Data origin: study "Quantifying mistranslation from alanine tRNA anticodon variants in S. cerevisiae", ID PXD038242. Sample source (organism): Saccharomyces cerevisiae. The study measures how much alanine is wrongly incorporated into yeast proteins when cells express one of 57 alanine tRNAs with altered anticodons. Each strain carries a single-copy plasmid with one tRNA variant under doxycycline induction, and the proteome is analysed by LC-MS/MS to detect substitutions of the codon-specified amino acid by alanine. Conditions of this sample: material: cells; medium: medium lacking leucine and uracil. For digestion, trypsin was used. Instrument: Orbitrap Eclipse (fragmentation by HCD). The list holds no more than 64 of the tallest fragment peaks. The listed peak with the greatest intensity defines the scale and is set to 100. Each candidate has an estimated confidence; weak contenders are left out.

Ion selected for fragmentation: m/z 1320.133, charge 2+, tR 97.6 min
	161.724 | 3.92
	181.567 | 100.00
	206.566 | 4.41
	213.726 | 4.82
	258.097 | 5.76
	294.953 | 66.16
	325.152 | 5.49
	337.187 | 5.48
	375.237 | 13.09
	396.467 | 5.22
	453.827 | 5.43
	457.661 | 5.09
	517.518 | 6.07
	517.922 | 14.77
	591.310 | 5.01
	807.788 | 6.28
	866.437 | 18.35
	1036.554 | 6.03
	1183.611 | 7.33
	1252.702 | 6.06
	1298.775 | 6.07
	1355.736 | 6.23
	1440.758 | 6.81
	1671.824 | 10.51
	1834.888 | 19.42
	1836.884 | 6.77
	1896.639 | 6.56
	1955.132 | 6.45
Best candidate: DAYPTGSIYC[Carbamidomethyl]ASK[Acetyl]FAVGAFTDSLR
Match probability: 0.90
Formula: C118H175N29O38S
Calculated monoisotopic mass: 2638.2374 Da
Matched intensity: 24%
Bond coverage: 8 of 23
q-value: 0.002
Protein match: NADP-dependent 3-hydroxy acid dehydrogenase (YMR226C, Q05016)
Protein positions: 160-183
What each peak is: 375.237 y3, 591.310 y5, 866.437 y8, 1036.554 y10, 1183.611 y11, 1440.758 y13, 1671.824 y15, 1834.888 y16